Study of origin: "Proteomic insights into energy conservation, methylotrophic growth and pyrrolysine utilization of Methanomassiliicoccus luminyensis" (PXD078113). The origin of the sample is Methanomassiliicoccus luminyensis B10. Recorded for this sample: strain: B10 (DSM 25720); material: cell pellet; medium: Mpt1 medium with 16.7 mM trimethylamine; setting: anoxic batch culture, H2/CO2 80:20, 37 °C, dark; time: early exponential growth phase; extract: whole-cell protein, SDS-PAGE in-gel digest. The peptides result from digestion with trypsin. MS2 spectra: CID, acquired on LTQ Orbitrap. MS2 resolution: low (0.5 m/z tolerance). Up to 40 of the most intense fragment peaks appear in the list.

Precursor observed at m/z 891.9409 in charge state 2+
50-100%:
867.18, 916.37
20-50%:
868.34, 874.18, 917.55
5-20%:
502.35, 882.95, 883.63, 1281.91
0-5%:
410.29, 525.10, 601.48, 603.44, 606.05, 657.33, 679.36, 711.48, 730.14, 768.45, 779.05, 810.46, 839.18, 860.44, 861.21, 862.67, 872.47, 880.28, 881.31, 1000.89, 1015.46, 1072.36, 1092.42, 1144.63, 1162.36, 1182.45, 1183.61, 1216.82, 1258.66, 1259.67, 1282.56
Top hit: [-17.0265]-QVNISGEGVPAM[+15.9949]VGSGPGK
Assignment confidence: very likely, 90%
Modified residues: cyclisation to pyroglutamate on the N-terminus and oxidation on M12 | Chemical formula: C75H123N21O27S | Calculated monoisotopic mass: 1781.8618 Da | Explained intensity: 72% | Bonds covered: 6 of 18 | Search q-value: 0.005 | From protein: McrD (methyl-coenzyme M reductase operon protein D) (mcrD, A0AAT8XUI9) | Residues: 42-60 | Observed mass: 1781.867 Da
Peak identities:
502.35  y6
525.10  b5
768.45  b8
867.18  b9
868.34  b9 iso1
882.95  parent-H2O++
916.37  y10
917.55  y10 iso1
1015.46  y11
1072.36  y12
1182.45  b12
1258.66  y14
1259.67  y14 iso1